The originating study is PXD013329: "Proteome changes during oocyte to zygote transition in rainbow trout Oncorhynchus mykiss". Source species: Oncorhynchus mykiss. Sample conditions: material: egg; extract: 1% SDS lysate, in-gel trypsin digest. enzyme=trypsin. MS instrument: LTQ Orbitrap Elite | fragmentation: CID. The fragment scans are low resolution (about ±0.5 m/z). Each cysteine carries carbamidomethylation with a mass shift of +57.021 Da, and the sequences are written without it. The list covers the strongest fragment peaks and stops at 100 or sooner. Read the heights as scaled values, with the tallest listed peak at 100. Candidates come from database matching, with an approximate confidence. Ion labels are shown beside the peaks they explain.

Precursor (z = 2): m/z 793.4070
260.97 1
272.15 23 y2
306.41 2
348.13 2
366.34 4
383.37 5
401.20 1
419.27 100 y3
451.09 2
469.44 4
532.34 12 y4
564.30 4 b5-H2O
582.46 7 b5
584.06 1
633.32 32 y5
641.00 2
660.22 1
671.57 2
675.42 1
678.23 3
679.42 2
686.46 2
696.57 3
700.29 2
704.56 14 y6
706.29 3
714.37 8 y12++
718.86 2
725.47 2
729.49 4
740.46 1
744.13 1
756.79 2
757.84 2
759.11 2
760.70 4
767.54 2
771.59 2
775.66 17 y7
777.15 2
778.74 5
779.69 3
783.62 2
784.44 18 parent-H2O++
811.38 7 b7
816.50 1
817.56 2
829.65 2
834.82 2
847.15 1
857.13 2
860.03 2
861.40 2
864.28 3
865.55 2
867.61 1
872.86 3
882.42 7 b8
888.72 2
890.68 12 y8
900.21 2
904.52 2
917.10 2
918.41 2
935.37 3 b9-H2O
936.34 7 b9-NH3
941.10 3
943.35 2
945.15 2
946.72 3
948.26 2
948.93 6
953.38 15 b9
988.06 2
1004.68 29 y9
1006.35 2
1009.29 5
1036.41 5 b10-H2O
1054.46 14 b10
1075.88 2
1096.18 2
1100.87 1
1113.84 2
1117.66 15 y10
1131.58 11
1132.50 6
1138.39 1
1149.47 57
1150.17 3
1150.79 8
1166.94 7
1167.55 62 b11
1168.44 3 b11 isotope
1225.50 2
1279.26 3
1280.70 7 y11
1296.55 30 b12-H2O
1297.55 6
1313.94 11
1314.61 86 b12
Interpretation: SAFYINDAATLFPR 85%; alternatively SAFYINDAATIFPR 10%
Calculated monoisotopic mass: 1584.7936 Da; Mass error: +3.7 ppm; Share of listed intensity explained: 67%; Bonds covered: 11 of 13; Neutral mass: 1584.799 Da; Termini: one end was not made by the enzyme